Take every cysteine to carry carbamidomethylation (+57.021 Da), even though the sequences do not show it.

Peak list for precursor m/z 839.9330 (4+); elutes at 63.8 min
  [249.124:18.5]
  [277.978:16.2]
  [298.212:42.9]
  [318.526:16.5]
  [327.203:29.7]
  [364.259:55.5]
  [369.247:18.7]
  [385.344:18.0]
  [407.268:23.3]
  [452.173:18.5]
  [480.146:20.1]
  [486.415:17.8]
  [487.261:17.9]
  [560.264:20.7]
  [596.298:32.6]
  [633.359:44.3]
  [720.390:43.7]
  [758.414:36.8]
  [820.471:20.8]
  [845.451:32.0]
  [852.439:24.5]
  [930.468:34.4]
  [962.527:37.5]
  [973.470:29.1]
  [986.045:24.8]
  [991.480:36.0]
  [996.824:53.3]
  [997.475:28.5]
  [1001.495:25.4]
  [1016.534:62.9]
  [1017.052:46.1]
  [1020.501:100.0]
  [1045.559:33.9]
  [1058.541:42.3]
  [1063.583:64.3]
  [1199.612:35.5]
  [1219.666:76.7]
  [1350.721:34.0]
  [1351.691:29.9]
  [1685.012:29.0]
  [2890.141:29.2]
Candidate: ALIAAEYAGVKIEESADFQMGVTNKSPEFLK
Certainty: 90%
Close rivals: -
Modified residues: none
Monoisotopic mass: 3355.7010 Da
Cleavages seen: 10 of 30
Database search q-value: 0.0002
Annotation: y28+++ (1020.501), y11 (1219.666), y9 (1063.583), y27+++ (996.824), y5 (633.359), y6 (720.390), b3 (298.212), y8 (962.527), y21++ (1199.612), y12 (1350.721), y9-H2O (1045.559), y3 (407.268), b4 (369.247)

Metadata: Sample source (organism): Arabidopsis thaliana. Sample conditions: strain: Col-0; material: seedlings; time: 2 weeks old. Peptides were generated by digestion with trypsin. Run on Q Exactive, fragmented with HCD.